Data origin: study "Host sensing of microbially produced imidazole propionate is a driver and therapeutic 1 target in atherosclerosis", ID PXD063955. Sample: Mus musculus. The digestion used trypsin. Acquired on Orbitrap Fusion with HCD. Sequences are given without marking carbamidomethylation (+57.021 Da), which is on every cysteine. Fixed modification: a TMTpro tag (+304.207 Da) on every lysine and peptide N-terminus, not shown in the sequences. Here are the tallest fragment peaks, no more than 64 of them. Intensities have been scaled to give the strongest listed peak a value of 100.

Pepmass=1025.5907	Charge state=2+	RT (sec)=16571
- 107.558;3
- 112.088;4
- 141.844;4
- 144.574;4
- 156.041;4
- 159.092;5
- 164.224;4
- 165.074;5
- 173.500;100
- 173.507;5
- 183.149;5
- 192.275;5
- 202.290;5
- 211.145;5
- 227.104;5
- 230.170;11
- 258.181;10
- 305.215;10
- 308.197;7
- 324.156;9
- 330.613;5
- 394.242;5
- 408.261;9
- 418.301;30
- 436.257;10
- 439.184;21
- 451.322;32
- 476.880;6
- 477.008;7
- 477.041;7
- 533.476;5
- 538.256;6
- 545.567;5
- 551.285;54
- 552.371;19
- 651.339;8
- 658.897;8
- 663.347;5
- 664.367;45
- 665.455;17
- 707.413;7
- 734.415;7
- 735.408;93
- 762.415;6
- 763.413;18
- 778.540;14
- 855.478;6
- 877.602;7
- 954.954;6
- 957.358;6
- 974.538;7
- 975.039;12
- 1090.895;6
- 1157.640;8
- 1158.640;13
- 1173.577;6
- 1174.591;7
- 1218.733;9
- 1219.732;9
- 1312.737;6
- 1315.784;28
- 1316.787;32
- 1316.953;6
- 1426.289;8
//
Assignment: MDLAPPEDVLLTK
Match probability: 99%
Runners-up: -
Modified residues: only the fixed ones; Calculated mass: 2049.1677 Da; Matched intensity: 54%; Bonds covered: 10 of 12; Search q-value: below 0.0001; Species: Mus musculus; Precursor neutral mass: 2049.167 Da; Order not shown by the fragments: P6-D8
Annotation: {"735.408": "b(4)", "551.285": "b(2)", "664.367": "b(3)", "1316.787": "y(9) isotope", "451.322": "y(1)", "1315.784": "y(9)", "439.184": "int PPED", "552.371": "y(2)", "665.455": "y(3)", "778.540": "y(4)", "436.257": "b(1)", "305.215": "cleaved tag", "1219.732": "y(8) isotope", "324.156": "int PPE", "1218.733": "y(8)", "408.261": "a(1)", "651.339": "int PPEDVL", "707.413": "a(4)", "877.602": "y(5)", "1173.577": "b(8)", "538.256": "int PPEDV", "227.104": "int PE"}